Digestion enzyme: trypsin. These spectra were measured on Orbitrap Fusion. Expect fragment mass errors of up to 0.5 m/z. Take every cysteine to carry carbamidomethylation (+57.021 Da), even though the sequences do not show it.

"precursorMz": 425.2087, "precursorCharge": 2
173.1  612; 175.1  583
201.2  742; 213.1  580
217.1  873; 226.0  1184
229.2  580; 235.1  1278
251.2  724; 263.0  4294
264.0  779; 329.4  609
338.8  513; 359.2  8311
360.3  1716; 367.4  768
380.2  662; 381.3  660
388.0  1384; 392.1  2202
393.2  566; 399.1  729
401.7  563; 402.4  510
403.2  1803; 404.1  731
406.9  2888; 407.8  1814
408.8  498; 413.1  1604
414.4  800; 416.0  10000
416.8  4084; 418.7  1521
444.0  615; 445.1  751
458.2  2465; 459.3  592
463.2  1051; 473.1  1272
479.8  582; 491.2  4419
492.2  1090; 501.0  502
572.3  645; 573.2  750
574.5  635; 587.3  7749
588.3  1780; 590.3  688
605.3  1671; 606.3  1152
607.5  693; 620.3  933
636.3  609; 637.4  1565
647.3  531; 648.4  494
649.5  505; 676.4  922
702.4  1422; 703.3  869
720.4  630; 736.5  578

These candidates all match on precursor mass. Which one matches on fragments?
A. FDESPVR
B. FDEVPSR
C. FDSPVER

B. Matched b and y ions by option: 7 for A, 9 for B and 5 for C.

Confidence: confident
Explained peaks: 175.1 = y1 | 359.2 = y3 | 458.2 = y4 | 587.3 = y5 | 702.4 = y6 | 263.0 = b2 | 392.1 = b3 | 491.2 = b4 | 473.1 = b4-H2O | 235.1 = a2 | 463.2 = a4 | 416.0 = prec-H2O^2 | 360.3 = y3 iso1 | 393.2 = b3 iso1 | 459.3 = y4 iso1 | 492.2 = b4 iso1